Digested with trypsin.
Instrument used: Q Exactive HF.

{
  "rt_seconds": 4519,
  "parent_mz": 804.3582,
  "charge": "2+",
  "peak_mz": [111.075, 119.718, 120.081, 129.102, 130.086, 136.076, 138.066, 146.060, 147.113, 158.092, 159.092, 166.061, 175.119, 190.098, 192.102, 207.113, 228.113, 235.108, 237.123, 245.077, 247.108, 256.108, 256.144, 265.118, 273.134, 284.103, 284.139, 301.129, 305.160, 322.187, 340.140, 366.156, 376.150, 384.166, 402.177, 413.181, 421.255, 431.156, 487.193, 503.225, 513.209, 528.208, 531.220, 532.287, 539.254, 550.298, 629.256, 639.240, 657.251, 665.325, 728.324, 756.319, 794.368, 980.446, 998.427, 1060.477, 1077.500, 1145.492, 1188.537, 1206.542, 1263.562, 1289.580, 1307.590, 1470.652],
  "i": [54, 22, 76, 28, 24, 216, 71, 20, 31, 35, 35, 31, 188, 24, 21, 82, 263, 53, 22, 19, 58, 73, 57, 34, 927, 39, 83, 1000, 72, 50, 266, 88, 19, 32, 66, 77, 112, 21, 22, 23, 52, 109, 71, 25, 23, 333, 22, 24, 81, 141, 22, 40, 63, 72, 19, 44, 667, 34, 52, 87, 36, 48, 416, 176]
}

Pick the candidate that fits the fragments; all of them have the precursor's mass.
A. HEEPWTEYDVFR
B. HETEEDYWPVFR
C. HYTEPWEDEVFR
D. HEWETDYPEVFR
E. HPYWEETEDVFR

C fits best.

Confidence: 99%
What each peak is: imm F = 120.081 | imm Y = 136.076 | y1-NH3 = 158.092 | imm W = 159.092 | y1 = 175.119 | internal-YT-CO = 237.123 | internal-ED = 245.077 | internal-YT-H2O = 247.108 | internal-PW-CO = 256.144 | internal-YT = 265.118 | a2 = 273.134 | internal-PW = 284.139 | b2 = 301.129 | y2-NH3 = 305.160 | y2 = 322.187 | b3-H2O = 384.166 | b3 = 402.177 | internal-EPW = 413.181 | y3 = 421.255 | internal-WED = 431.156 | a4 = 503.225 | b4-H2O = 513.209 | internal-PWED = 528.208 | b4 = 531.220 | y4-H2O = 532.287 | y8(2+) = 539.254 | y4 = 550.298 | internal-PWEDE = 657.251 | y5 = 665.325 | internal-PWEDEV = 756.319 | y6 = 794.368 | y7 = 980.446 | y8-NH3 = 1060.477 | y8 = 1077.500 | y9-H2O = 1188.537 | y9 = 1206.542 | y10-H2O = 1289.580 | y10 = 1307.590 | y11 = 1470.652